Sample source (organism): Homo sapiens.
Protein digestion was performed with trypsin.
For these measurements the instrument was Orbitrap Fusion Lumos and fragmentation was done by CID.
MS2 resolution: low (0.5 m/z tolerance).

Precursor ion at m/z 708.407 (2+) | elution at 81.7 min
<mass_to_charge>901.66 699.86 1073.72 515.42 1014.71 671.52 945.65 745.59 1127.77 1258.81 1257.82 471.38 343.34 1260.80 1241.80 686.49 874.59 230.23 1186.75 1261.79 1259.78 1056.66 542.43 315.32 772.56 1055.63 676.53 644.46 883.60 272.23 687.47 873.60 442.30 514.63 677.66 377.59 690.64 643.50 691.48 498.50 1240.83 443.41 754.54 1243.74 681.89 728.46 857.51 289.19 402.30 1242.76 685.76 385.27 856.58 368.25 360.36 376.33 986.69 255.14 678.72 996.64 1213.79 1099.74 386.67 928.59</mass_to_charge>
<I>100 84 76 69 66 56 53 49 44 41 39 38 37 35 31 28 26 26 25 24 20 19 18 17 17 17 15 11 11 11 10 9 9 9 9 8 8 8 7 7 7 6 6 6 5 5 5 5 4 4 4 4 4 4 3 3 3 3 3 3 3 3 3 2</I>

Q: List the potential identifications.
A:
1. [TMT6plex]-LQAETELINR (near certain, 99%)

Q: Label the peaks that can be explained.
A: 272.23 y2-NH3, 289.19 y2, 315.32 a1, 343.34 b1, 385.27 y3-NH3, 402.30 y3, 471.38 b2, 498.50 y4-NH3, 515.42 y4, 542.43 b3, 643.50 a4, 644.46 y5, 671.52 b4, 699.86 parent-H2O++, 728.46 y6-NH3, 745.59 y6, 754.54 b5-H2O, 772.56 b5, 856.58 y7-H2O, 857.51 y7-NH3, 873.60 a6, 874.59 y7, 883.60 b6-H2O, 901.66 b6, 928.59 y8-NH3, 945.65 y8, 986.69 a7, 996.64 b7-H2O, 1014.71 b7, 1055.63 y9-H2O, 1056.66 y9-NH3, 1073.72 y9, 1099.74 a8, 1127.77 b8, 1213.79 a9, 1241.80 b9, 1242.76 b9 iso1

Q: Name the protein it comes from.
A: Guanine nucleotide exchange factor VAV3 (VAV3, Q9UKW4), residues 680 to 689.

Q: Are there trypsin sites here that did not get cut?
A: Zero missed sites.

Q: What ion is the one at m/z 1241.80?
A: m/z 1241.80, ion b9, the first 9 residues (LQAETELIN), charge 1+.